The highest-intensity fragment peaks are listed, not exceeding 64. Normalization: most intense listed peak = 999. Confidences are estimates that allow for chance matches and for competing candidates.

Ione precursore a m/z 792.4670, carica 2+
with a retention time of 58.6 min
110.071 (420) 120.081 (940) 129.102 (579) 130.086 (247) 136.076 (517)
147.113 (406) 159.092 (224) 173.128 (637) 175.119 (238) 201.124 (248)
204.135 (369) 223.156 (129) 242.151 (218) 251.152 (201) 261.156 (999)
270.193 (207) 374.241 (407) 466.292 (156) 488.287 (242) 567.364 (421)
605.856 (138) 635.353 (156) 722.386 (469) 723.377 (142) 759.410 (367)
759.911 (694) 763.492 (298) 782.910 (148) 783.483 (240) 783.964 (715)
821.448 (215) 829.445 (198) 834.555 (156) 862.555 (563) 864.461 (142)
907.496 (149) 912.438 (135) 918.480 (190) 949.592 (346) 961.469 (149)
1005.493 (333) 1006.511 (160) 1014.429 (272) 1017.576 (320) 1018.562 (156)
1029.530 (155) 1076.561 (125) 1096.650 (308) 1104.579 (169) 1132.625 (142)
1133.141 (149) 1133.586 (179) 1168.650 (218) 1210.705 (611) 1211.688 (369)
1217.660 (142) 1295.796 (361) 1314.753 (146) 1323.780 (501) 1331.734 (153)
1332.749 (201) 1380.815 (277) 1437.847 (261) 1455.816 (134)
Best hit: RIPSLPVVSFNIGGK, probability 99%
Mods: none | Elemental formula: C73H122N20O19 | Calculated mass: 1582.9195 Da | Precursor error: -0.0 ppm | Share of listed intensity explained: 61% | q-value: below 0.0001 | Precursor neutral mass: 1582.919 Da
Peak identities:
110.071 (420)[?] 120.081 (940)[imm. F] 129.102 (579)[y1-H2O] 130.086 (247)[y1-NH3] 136.076 (517)[?]
147.113 (406)[y1] 159.092 (224)[?] 173.128 (637)[int. SL-CO] 175.119 (238)[?] 201.124 (248)[int. SL]
204.135 (369)[y2] 223.156 (129)[?] 242.151 (218)[?] 251.152 (201)[?] 261.156 (999)[y3]
270.193 (207)[b2] 374.241 (407)[y4] 466.292 (156)[b9-H2O++] 488.287 (242)[y5] 567.364 (421)[b5]
605.856 (138)[b11++] 635.353 (156)[y6] 722.386 (469)[y7] 723.377 (142)[?] 759.410 (367)[?]
759.911 (694)[?] 763.492 (298)[b7] 782.910 (148)[?] 783.483 (240)[?] 783.964 (715)[precursor-NH3++]
821.448 (215)[y8] 829.445 (198)[?] 834.555 (156)[a8] 862.555 (563)[b8] 864.461 (142)[?]
907.496 (149)[?] 912.438 (135)[?] 918.480 (190)[?] 949.592 (346)[b9] 961.469 (149)[?]
1005.493 (333)[?] 1006.511 (160)[?] 1014.429 (272)[?] 1017.576 (320)[y10] 1018.562 (156)[?]
1029.530 (155)[?] 1076.561 (125)[?] 1096.650 (308)[b10] 1104.579 (169)[?] 1132.625 (142)[?]
1133.141 (149)[?] 1133.586 (179)[?] 1168.650 (218)[?] 1210.705 (611)[b11] 1211.688 (369)[?]
1217.660 (142)[?] 1295.796 (361)[a12] 1314.753 (146)[y13] 1323.780 (501)[b12] 1331.734 (153)[?]
1332.749 (201)[?] 1380.815 (277)[b13] 1437.847 (261)[b14] 1455.816 (134)[?]

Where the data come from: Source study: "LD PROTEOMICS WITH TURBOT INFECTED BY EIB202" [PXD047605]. Sampled organism(s): Scophthalmus maximus. Sample details: material: liver lipid droplets; time: 48 hours post-injection; treatment: PBS injection (control). The protease used was trypsin. The instrument in this experiment was Q Exactive HF; ions were fragmented by HCD.